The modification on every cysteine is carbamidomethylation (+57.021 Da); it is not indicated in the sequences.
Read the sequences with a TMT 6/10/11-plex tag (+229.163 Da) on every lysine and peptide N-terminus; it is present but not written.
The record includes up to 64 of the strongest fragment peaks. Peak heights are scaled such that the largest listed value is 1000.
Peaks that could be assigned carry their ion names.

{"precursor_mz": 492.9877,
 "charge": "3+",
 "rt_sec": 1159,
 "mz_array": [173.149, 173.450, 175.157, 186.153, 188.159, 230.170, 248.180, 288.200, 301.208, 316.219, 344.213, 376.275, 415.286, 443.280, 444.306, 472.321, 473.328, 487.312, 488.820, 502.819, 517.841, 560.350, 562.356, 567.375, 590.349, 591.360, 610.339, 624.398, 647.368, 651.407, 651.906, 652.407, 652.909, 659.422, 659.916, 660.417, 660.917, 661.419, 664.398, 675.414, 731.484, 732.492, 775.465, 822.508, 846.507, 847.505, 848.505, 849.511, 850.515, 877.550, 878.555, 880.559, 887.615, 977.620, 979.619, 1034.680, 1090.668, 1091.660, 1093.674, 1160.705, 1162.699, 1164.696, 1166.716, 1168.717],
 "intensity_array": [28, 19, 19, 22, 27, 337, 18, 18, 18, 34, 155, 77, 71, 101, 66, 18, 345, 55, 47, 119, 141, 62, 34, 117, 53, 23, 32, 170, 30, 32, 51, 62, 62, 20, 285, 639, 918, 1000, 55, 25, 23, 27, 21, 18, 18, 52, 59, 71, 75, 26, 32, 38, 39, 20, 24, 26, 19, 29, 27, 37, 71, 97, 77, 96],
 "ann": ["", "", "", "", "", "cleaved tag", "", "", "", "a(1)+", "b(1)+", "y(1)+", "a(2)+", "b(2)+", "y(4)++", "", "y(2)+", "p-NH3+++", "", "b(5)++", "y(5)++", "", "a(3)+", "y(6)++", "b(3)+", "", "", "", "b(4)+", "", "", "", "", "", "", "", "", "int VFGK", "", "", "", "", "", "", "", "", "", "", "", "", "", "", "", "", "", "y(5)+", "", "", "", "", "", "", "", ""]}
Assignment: NVFGKPK
Assignment confidence: 0.99
Modifications: only the fixed ones
Theoretical neutral mass: 1475.9433 Da
Precursor mass error: -1.4 ppm
Matched intensity: 43%
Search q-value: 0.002
Specificity: one end was not made by the enzyme
Order not fixed by the main ion series: none

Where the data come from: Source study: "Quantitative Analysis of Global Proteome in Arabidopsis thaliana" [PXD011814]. The sample comes from Arabidopsis thaliana. Conditions of this sample: material: seedling. Proteolysis was carried out with trypsin. Peptides were fragmented with HCD and the spectra were recorded on Q Exactive.